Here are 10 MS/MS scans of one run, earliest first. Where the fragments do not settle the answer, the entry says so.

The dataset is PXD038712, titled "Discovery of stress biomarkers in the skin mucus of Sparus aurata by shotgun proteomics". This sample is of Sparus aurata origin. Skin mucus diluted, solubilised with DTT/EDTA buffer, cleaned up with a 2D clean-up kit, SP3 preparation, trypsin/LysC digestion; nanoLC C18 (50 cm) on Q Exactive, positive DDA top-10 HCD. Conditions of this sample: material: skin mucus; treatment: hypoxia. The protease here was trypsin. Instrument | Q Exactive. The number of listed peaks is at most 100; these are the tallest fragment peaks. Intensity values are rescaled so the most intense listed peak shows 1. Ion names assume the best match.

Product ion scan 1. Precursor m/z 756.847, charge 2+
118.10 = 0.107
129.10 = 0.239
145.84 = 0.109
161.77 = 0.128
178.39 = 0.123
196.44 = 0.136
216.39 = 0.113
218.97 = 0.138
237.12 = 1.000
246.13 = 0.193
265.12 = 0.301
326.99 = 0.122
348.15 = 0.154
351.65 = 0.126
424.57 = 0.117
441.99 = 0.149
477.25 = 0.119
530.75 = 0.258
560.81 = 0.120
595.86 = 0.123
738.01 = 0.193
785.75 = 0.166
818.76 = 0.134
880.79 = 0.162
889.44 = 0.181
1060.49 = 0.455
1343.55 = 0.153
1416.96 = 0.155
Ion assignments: {"y_1-H2O": 129.10, "a_2": 237.12, "b_2": 265.12, "b_3-H2O": 348.15, "y_4": 477.25, "y_9 2+": 530.75, "y_9": 1060.49}
Shortlist: {"TYTSPEEIDAQMK": 0.90}
PTMs: none

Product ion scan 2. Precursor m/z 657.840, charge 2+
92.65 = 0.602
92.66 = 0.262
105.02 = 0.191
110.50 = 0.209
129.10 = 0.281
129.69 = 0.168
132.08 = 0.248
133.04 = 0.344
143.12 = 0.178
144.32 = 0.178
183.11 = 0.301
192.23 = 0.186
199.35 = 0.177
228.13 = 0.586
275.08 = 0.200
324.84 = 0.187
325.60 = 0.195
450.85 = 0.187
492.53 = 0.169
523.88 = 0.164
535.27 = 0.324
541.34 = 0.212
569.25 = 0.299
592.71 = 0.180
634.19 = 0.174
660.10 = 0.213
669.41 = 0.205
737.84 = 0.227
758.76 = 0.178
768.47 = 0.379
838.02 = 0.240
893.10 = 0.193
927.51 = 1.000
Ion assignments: {"y_1-H2O": 129.10, "immonium C(cam)": 133.04, "b_2": 228.13, "y_9-H2O 2+": 535.27, "int PDENL": 569.25, "y_8": 927.51}
Shortlist: {"LNC(cam)PDENLVIK": 0.60}

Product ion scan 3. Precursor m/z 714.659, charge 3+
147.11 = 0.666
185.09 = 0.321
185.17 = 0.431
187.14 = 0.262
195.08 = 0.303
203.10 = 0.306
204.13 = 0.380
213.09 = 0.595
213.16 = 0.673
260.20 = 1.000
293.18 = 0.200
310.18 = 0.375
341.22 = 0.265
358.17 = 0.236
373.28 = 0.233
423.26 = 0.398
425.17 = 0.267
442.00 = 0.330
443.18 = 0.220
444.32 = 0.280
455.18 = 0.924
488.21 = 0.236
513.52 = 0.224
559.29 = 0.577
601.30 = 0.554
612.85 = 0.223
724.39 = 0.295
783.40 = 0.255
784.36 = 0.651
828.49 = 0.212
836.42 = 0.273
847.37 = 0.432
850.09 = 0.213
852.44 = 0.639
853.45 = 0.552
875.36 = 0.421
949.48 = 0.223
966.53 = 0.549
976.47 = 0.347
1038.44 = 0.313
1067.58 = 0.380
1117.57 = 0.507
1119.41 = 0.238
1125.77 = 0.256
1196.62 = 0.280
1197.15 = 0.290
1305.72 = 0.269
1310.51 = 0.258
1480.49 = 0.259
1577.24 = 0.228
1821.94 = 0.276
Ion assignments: {"y_1": 147.11, "y_3 2+": 187.14, "y_2": 260.20, "b_6 2+": 358.17, "y_3": 373.28, "y_4": 444.32, "b_4": 488.21, "b_5": 601.30, "b_7": 875.36, "y_8": 976.47, "b_8": 1038.44}
Shortlist: {"TRDDLNC(cam)YQEQC(cam)DAILK": 0.99}
PTMs: carbamidomethylation on C7 and carbamidomethylation on C12

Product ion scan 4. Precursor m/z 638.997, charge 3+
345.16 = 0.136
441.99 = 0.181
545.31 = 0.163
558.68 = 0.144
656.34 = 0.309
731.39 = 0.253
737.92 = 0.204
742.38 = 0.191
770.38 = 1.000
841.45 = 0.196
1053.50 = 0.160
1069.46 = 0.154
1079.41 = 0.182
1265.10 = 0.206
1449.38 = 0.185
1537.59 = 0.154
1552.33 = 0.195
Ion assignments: {"b_5": 656.34, "y_6": 731.39, "a_6": 742.38, "b_6": 770.38, "b_9-H2O": 1053.50}
Shortlist: {"RQLEENVDSLNEELVK": 0.60}

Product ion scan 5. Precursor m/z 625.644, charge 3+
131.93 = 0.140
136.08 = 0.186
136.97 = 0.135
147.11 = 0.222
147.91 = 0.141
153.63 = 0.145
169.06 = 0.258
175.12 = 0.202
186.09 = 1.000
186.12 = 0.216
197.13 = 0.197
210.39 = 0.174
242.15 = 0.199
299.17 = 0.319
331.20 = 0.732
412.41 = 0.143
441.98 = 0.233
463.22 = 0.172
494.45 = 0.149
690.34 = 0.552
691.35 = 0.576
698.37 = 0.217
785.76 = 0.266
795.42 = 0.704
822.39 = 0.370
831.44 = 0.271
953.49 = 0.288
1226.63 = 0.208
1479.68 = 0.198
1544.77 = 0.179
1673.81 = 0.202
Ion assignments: {"immonium Y": 136.08, "b_2-NH3": 169.06, "y_1": 175.12, "b_2": 186.09, "y_5": 698.37, "y_6": 795.42, "y_8": 953.49, "y_11": 1226.63}
Shortlist: {"ANSYNVSSVSAPSWLHR": 0.90}
PTMs: none

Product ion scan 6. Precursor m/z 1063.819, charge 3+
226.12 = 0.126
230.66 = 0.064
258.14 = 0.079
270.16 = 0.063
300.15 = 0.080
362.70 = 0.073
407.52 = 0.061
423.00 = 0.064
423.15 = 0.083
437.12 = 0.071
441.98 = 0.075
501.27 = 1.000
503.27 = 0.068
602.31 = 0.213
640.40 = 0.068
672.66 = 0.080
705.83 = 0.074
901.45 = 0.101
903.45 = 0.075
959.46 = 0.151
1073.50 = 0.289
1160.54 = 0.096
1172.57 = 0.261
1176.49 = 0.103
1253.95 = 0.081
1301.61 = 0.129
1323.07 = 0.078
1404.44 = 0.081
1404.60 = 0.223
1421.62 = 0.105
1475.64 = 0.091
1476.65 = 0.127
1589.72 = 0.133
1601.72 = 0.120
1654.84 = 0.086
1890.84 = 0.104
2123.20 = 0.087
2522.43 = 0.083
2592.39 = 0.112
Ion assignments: {"int PQ": 226.12, "y_2-H2O": 258.14, "b_3": 300.15, "int YSGD": 423.15, "y_4": 501.27, "y_5": 602.31, "b_8": 901.45, "y_8": 959.46, "y_9": 1073.50, "b_11": 1160.54, "y_10": 1172.57, "y_11": 1301.61, "b_13": 1404.60, "b_14": 1475.64, "b_14 isotope": 1476.65, "y_14": 1601.72}
Shortlist: {"LADPNRAYSGDEDALNDAEVNGNWTPQEK": 0.90}
PTMs: none

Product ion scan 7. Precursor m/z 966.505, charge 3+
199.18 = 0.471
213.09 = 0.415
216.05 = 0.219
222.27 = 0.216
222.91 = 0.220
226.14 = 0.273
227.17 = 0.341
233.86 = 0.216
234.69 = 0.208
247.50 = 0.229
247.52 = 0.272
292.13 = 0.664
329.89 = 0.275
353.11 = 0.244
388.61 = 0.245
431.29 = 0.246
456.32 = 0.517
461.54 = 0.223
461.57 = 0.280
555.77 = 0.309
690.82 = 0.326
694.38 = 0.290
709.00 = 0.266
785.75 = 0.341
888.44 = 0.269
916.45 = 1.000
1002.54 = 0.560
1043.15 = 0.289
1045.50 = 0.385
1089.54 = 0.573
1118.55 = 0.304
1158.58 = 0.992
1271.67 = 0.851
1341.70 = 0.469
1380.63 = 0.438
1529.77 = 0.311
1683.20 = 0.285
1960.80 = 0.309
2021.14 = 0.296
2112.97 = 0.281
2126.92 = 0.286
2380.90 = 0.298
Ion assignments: {"b_2": 292.13, "y_4": 456.32, "y_8": 916.45, "b_8": 1002.54, "y_9": 1045.50, "y_10": 1158.58, "y_11": 1271.67, "b_12": 1341.70}
Shortlist: {"YQIEVNRVPAGNWVLIEGC(cam)DQPIVK": 0.90}
PTMs: carbamidomethylation on C19

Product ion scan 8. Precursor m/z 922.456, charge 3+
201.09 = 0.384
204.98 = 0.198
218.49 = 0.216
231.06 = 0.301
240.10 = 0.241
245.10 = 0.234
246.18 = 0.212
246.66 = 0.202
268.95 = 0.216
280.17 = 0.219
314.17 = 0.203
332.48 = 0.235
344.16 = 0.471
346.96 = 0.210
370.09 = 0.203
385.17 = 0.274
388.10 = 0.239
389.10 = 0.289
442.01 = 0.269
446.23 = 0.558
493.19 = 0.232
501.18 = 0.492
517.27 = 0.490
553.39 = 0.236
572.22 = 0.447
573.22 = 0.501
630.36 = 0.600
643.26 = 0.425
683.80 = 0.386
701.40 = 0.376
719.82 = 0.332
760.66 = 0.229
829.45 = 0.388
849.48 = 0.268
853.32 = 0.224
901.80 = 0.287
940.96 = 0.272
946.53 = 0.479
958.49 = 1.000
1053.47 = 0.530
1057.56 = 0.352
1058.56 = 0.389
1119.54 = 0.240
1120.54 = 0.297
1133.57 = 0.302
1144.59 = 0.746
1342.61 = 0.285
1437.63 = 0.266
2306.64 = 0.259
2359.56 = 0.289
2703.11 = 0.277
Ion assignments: {"int APSE": 385.17, "y_4": 446.23, "y_5": 517.27, "y_6": 630.36, "b_12 2+": 683.80, "y_7": 701.40, "y_8": 829.45, "y_9": 958.49, "b_9": 1053.47, "y_10": 1057.56, "y_10 isotope": 1058.56, "y_11": 1144.59, "b_13": 1437.63}
Shortlist: {"MEEINEHVAPSEAALSVEQALAAAER": 0.90}
PTMs: none

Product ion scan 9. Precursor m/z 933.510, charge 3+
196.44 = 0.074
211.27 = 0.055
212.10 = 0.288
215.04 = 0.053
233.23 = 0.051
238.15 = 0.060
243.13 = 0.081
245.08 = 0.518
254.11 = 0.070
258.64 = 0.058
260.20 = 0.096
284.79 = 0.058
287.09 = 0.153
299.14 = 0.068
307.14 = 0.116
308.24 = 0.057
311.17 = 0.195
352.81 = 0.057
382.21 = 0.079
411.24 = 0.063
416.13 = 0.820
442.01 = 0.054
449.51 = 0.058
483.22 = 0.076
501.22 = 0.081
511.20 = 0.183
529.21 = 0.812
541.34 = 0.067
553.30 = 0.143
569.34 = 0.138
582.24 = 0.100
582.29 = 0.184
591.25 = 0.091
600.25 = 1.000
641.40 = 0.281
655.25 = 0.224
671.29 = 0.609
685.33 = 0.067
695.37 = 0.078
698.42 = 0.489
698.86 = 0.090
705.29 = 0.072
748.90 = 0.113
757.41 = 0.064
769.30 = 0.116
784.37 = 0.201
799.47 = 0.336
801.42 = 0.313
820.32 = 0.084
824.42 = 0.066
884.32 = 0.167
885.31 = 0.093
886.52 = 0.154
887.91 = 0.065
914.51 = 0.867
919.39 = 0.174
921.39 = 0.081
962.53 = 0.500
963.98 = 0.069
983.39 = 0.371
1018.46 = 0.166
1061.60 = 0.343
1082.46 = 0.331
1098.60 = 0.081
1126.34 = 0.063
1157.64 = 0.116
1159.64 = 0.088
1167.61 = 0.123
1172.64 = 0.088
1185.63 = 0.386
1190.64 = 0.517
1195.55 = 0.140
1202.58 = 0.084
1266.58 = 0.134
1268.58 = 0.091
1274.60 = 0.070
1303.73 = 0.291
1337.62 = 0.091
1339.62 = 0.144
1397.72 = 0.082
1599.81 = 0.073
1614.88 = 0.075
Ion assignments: {"y_2": 260.20, "int SPN": 299.14, "int PNV": 311.17, "int PNGI": 382.21, "int PSSPN": 483.22, "a_5": 541.34, "int PNVIE": 553.30, "b_5": 569.34, "int PSSPNV": 582.29, "y_6": 641.40, "y_7": 698.42, "b_13 2+": 698.86, "y_8": 799.47, "b_7": 801.42, "a_8": 886.52, "b_8": 914.51, "y_9": 962.53, "y_10": 1061.60, "b_10": 1098.60, "b_11-H2O": 1167.61, "y_11-H2O": 1172.64, "b_11": 1185.63, "y_11": 1190.64, "y_12": 1303.73}
Shortlist: {"ADRIITMLPSSPNVIEVYTGPNGILK": 0.99}
PTMs: none

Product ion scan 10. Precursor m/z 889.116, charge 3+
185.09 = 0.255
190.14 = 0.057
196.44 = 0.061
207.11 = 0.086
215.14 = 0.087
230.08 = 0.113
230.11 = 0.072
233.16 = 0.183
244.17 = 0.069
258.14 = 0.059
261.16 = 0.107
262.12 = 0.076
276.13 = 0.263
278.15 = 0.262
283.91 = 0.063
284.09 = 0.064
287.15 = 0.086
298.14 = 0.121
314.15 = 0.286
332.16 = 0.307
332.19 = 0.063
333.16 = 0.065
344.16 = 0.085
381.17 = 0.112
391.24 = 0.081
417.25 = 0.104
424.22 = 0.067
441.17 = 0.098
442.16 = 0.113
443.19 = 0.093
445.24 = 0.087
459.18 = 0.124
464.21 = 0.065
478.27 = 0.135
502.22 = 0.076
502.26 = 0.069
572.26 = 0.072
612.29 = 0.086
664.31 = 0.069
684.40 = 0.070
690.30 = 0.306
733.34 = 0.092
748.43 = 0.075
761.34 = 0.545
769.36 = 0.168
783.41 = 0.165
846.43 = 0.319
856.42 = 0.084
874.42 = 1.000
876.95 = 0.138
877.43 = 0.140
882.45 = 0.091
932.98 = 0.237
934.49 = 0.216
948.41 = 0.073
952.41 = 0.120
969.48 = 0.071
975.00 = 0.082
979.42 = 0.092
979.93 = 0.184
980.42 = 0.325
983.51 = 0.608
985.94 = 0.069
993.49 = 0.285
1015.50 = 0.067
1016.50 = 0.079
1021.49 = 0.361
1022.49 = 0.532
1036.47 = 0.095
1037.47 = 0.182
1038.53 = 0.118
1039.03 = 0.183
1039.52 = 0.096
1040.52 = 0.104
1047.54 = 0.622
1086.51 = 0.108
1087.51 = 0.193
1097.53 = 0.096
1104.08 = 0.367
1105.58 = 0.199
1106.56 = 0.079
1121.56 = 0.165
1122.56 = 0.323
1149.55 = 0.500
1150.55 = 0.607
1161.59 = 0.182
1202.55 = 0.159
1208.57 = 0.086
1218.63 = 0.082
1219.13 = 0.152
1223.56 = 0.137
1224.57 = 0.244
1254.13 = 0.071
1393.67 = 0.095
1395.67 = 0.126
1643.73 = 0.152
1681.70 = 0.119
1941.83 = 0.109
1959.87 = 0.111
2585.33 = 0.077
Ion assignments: {"b_3": 230.11, "b_4": 344.16, "b_5-H2O": 441.17, "b_5-NH3": 442.16, "b_5": 459.18, "b_6": 572.26, "y_6": 769.36, "y_13 2+": 783.41, "y_7": 882.45, "y_16 2+": 932.98, "y_8": 969.48, "y_17-NH3 2+": 975.00, "y_17 2+": 983.51, "y_18-H2O 2+": 1038.53, "y_18-NH3 2+": 1039.03, "y_18 2+": 1047.54, "y_9": 1097.53, "y_19 2+": 1104.08, "y_20 2+": 1161.59, "y_10-NH3": 1208.57, "y_22 2+": 1254.13}
Shortlist: {"TGANDLQTLADRLAQQSIC(cam)ASLYR": 0.99}
PTMs: carbamidomethylation on C19
Probably co-isolated: FRC(cam)PEALFQPSFLGMESC(cam)GIHETTYNSIMK (4+), giving y_2 278.15, y_3 391.24, b_3 464.21, y_4 478.27, b_5 690.30, b_6 761.34, y_7 856.42, b_7 874.42, b_8 1021.49, y_9 1086.51, b_9 1149.55